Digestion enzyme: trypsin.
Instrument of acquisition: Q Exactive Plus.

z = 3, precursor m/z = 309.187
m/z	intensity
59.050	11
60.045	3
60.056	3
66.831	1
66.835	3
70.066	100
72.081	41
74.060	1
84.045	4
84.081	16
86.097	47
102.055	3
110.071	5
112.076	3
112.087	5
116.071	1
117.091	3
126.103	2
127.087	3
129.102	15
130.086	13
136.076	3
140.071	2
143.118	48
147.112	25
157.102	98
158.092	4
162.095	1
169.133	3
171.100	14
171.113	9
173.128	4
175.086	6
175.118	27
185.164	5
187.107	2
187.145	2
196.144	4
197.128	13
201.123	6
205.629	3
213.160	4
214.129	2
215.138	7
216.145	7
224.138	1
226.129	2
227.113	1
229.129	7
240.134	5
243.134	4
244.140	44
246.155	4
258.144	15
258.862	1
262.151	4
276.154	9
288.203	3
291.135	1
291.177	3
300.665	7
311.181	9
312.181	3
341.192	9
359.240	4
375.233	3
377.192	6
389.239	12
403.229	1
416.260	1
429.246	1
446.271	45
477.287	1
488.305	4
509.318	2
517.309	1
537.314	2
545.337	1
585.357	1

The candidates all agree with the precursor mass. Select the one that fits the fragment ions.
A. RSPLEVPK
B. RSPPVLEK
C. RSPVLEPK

RSPPVLEK, candidate B. b and y ions matched to peaks: 6 for A, 10 for B and 7 for C.

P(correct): 0.99
Annotation:
60.045: imm. S
70.066: imm. P
72.081: imm. V
74.060: y1++
84.045: imm. E-H2O
84.081: imm. K-NH3
86.097: imm. L/I
102.055: imm. E
112.087: imm. R-NH3
129.102: y1-H2O+
130.086: y1-NH3+
147.112: y1+
162.095: b3-H2O++
169.133: internal PV-CO
171.100: b3++
185.164: internal VL-CO
197.128: internal PV
213.160: internal VL
215.138: internal LE-CO
216.145: a2+
226.129: b2-H2O+
227.113: b2-NH3+
243.134: internal LE
244.140: b2+
258.144: y2-H2O+
276.154: y2+
341.192: b3+
389.239: y3+
488.305: y4+
509.318: a5+
537.314: b5+
585.357: y5+